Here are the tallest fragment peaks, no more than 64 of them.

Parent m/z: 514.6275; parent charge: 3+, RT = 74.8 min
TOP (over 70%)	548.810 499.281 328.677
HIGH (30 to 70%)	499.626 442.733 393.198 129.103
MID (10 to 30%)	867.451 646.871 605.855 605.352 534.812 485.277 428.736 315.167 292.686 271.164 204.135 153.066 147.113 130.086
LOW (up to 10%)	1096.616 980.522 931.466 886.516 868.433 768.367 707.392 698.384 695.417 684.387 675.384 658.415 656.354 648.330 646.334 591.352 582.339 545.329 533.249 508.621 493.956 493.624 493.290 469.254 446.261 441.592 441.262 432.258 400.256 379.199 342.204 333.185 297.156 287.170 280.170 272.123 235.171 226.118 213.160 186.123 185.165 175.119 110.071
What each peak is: {"147.113": "y1+", "204.135": "y2+", "446.261": "y4+", "545.329": "y5+", "658.415": "y6+", "271.164": "b4++", "656.354": "b5+", "328.677": "b5++", "393.198": "b6++", "442.733": "b7++", "1096.616": "b9+", "548.810": "b9++", "605.352": "b10++", "698.384": "b12++", "129.103": "y1-H2O+", "130.086": "y1-NH3+", "186.123": "y2-H2O+", "315.167": "y3-H2O+", "768.367": "b6-NH3+", "980.522": "b8-NH3+", "508.621": "p-H2O+++", "185.165": "int. VI-CO", "213.160": "int. VI", "342.204": "int. EVI", "605.855": "b10++ isotope"}
Peptide: IRRDDEVIVLT[Formyl]GK
Estimated confidence: 0.90
Calculated monoisotopic mass: 1540.8573 Da; Intensity explained: 50%; Precursor neutral mass: 1540.861 Da; Order not fixed by the main ion series: I1-D4

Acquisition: Protease: trypsin. The mass spectrometer used was Q Exactive, with HCD as the fragmentation method.